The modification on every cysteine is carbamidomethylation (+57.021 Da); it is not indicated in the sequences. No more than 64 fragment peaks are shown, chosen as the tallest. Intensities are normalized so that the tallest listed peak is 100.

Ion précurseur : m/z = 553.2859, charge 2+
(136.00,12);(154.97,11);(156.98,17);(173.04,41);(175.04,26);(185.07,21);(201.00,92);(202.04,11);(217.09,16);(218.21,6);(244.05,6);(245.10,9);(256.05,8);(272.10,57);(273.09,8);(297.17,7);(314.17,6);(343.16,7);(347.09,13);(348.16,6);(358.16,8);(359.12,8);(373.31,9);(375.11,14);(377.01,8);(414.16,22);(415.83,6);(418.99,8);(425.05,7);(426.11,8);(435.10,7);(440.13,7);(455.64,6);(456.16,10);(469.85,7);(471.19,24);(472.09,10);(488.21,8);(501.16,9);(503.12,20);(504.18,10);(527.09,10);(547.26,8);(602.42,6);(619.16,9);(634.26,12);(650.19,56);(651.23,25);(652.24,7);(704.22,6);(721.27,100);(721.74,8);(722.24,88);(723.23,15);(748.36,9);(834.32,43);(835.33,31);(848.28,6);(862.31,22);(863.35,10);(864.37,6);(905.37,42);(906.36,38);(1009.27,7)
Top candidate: AEALAFQAER, almost certain
PTMs: none
Monoisotopic mass: 1104.5564 Da
Share of listed intensity explained: 48%
Cleavages seen: 7 of 9
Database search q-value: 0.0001
Protein match: Chaperone protein DnaK (dnaK, Q10XJ2)
Organism: Trichodesmium erythraeum
Order taken from the database: A1-E2, A8-E9
Peak assignments:
  156.98 y1-H2O
  173.04 a2
  175.04 y1
  201.00 b2
  244.05 a3
  272.10 b3
  358.16 y3-NH3
  375.11 y3
  456.16 b5
  503.12 y4
  650.19 y5
  651.23 y5 M+1
  704.22 y6-NH3
  721.27 y6
  834.32 y7
  905.37 y8

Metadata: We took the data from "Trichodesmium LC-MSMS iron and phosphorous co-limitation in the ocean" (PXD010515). Sample source (organism): Trichodesmium erythraeum IMS101. The sample: strain: IMS101. The protease used was trypsin. Mass spectrometer: Orbitrap Fusion. Fragment tolerance: 0.5 m/z.